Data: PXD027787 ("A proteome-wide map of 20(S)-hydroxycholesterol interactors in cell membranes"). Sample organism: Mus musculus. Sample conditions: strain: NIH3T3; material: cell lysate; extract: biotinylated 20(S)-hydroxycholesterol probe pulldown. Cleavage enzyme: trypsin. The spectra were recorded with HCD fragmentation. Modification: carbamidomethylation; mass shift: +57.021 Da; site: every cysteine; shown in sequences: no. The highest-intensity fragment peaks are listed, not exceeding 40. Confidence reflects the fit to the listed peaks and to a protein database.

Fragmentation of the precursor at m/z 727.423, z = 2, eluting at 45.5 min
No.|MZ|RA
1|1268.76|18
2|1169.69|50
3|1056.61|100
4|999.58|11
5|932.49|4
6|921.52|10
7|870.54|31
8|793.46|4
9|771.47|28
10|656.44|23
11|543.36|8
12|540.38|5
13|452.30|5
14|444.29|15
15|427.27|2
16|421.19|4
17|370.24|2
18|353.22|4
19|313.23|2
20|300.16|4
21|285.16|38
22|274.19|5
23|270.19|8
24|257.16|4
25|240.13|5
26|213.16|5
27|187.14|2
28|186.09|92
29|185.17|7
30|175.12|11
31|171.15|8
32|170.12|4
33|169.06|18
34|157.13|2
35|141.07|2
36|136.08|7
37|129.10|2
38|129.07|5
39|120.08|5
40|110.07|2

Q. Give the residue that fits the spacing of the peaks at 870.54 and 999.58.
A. Observed difference: 129.04. Matching residue: glutamate (E). Residue mass: 129.04.

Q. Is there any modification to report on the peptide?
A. Modifications to report: none.

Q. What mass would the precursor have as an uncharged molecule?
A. 1452.831 Da, the result of (m/z minus 1.00728) times 2.

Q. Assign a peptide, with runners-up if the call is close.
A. GQVLGEVDLVGIVR, probability 99%

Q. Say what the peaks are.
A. b2-NH3 (169.06), y1 (175.12), int VL-CO (185.17), b2 (186.09), int VL (213.16), a3 (257.16), y2 (274.19), b3 (285.16), int LGE (300.16), y3-NH3 (370.24), y4-NH3 (427.27), y4 (444.29), y5 (543.36), y6 (656.44), y7 (771.47), y8 (870.54), y9 (999.58), y10 (1056.61), y11 (1169.69), y12 (1268.76)

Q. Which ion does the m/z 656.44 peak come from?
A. m/z 656.44, ion y6, the last 6 residues (LVGIVR), charge 1+.